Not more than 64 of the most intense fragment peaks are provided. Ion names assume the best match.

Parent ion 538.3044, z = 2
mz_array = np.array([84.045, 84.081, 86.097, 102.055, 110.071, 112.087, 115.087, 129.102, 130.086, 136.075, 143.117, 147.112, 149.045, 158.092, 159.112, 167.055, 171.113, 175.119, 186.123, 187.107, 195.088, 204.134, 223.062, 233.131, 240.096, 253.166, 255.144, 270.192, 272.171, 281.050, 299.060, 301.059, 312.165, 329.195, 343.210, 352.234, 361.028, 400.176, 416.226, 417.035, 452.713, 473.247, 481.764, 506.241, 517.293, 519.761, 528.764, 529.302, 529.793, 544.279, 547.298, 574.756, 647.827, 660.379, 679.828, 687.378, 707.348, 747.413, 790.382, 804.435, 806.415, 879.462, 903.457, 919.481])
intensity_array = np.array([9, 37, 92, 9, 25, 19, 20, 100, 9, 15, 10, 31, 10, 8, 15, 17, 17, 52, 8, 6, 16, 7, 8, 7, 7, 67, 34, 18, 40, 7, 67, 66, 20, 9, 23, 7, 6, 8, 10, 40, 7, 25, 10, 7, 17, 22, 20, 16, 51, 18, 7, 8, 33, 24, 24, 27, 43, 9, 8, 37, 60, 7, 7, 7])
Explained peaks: 175.119 y1 +R | 272.171 y2 +P | 329.195 y3 +G | 416.226 y4 +S | 544.279 y5 +Q | 707.348 y6 +Y | 806.415 y7 +V | 481.764 y8++ +R | 270.192 b2 +LR | 660.379 b5 +VYQ | 747.413 b6 +S | 804.435 b7 +G | 158.092 y1-NH3 | 255.144 y2-NH3 | 312.165 y3-NH3 | 473.247 y8-NH3++ | 253.166 b2-NH3 | 352.234 b3-NH3 | 529.302 precursor-H2O++ | 529.793 precursor-NH3++ | 547.298 internal RVYQ | 84.045 imm Q-NH3 | 86.097 imm L/I | 112.087 imm R-NH3 | 136.075 imm Y
Plausible peptides:
- LRVYQSGPR, firm, 99%
PTMs: none; Elemental formula: C47H78N16O13; Monoisotopic mass: 1074.5934 Da; Error: +0.8 ppm; Explained intensity: 48%; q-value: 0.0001; Precursor neutral mass: 1074.594 Da

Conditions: The digest was prepared with trypsin.